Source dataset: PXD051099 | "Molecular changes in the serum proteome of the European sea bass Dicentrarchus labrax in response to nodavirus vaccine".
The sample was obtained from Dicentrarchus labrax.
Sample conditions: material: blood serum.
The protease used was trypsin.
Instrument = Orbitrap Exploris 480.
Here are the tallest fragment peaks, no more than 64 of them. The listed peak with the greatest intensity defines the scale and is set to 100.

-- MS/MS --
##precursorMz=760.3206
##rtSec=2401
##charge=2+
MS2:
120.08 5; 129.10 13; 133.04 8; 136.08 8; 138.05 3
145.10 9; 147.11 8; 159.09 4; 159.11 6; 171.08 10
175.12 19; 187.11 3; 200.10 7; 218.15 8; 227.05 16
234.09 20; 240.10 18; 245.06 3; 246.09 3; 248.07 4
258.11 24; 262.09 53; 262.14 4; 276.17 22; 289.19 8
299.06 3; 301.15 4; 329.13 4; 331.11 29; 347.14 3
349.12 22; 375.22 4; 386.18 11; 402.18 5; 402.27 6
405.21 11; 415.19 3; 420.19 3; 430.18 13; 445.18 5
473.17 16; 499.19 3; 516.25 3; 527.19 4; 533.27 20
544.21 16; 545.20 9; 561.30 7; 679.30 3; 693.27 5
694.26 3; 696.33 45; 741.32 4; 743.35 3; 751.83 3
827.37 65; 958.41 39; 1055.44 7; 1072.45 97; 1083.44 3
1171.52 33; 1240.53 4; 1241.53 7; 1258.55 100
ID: TC[Carbamidomethyl]SVNMMYQETR [0.99]
PTMs: carbamidomethylation on C2; Explained intensity: 77%; Backbone bonds with an ion: 10 of 11; Protein: Antithrombin-III (serpinc1, A0A8P4GC31); Residues whose order the peaks leave open: T1-C2
Assigned peaks:
| m/z | ion |
|---|---|
| 1258.55 | y10 |
| 1072.45 | y8 |
| 827.37 | y6 |
| 262.09 | b2 |
| 696.33 | y5 |
| 958.41 | y7 |
| 1171.52 | y9 |
| 331.11 | b3-H2O |
| 258.11 | int QE |
| 349.12 | b3 |
| 276.17 | y2 |
| 533.27 | y4 |
| 234.09 | a2 |
| 175.12 | y1 |
| 240.10 | int QE-H2O |
| 430.18 | b4-H2O |
| 405.21 | y3 |
| 545.20 | b5-NH3 |
| 136.08 | imm. Y |
| 133.04 | imm. C(cam) |
| 1241.53 | y10-NH3 |
| 159.11 | int SV-CO |
| 693.27 | b6 |
| 329.13 | int C[Carbamidomethyl]SV-H2O |
| 1240.53 | y10-H2O |
| 248.07 | int C[Carbamidomethyl]S |
| 301.15 | int SVN |
| 347.14 | int C[Carbamidomethyl]SV |
| 516.25 | y4-NH3 |
| 246.09 | int NM |
| 679.30 | y5-NH3 |
| 187.11 | int SV |